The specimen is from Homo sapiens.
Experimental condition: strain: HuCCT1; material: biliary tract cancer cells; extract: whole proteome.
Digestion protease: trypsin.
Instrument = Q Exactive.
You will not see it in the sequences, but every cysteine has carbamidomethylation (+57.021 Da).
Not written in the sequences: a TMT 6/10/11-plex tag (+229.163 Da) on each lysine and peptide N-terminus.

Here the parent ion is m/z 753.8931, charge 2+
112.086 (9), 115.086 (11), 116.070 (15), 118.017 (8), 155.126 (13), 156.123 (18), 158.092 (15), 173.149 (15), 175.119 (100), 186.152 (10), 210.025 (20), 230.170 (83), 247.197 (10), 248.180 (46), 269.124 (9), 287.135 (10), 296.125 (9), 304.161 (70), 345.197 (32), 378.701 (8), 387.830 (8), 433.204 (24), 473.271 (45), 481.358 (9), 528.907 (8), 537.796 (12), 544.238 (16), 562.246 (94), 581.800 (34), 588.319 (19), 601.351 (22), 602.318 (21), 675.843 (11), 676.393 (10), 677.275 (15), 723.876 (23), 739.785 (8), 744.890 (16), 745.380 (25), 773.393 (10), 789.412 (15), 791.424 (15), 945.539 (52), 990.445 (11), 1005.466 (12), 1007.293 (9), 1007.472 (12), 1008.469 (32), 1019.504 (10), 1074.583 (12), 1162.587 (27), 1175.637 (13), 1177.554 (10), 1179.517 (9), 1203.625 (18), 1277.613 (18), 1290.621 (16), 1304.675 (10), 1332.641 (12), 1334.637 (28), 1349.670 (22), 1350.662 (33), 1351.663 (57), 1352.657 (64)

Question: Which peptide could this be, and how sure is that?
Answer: DKQDEEQ[Deamidated]R
ID confidence: high, 99%

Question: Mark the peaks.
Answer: 112.09: imm R-NH3 | 158.09: y1-NH3+ | 175.12: y1+ | 230.17: cleaved tag | 287.14: y2-NH3+ | 304.16: y2+ | 345.20: b1+ | 433.20: y3+ | 473.27: b4++ | 537.80: b5++ | 544.24: y4-H2O+ | 562.25: y4+ | 581.80: y7++ | 601.35: int KQD | 602.32: b6++ | 677.28: y5+ | 744.89: p-H2O++ | 745.38: p-NH3++ | 945.54: b4+ | 1074.58: b5+ | 1162.59: y7+ | 1175.64: a6+ | 1203.63: b6+

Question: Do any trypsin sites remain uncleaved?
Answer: It contains 1, located after K2.

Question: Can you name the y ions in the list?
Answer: y1, y2, y3, y4, y5 and y7.

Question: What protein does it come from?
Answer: Calreticulin (CALR, P27797), residues 359 to 366.

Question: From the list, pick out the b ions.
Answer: b1, b4, b5 and b6.